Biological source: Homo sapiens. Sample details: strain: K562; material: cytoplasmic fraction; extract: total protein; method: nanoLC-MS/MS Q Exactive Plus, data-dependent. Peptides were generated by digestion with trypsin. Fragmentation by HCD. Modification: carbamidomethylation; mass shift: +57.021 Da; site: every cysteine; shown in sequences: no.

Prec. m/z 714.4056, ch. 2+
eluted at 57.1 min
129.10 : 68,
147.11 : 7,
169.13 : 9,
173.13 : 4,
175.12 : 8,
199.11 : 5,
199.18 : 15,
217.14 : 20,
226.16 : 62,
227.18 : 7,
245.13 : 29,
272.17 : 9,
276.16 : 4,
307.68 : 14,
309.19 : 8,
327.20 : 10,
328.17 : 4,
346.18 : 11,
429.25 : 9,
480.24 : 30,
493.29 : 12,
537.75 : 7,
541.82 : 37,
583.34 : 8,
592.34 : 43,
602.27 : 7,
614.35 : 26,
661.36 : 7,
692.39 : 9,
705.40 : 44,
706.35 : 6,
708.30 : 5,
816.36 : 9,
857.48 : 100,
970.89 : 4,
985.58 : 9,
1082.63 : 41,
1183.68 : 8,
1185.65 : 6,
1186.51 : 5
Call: LMTPKPVSIATNR
Probability correct: 99%
Competing matches: none found
PTMs: none | Elemental formula: C62H110N18O18S | Monoisotopic mass: 1426.7966 Da | Precursor mass error: +0.0 ppm | Explained intensity: 65% | Cleavages seen: 6 of 12 | Observed mass: 1426.797 Da | Order not shown by the fragments: L1-M2, P6-V7, S8-N12
Fragment assignments: 175.12 -> y1; 199.11 -> internal TP; 217.14 -> a2; 226.16 -> internal PK; 245.13 -> b2; 309.19 -> internal TPK-H2O; 327.20 -> internal TPK; 328.17 -> b3-H2O; 346.18 -> b3; 429.25 -> y8^2; 493.29 -> y9^2; 541.82 -> y10^2; 583.34 -> y11-H2O^2; 592.34 -> y11^2; 661.36 -> y6; 705.40 -> prec-H2O^2; 857.48 -> y8; 985.58 -> y9; 1082.63 -> y10; 1183.68 -> y11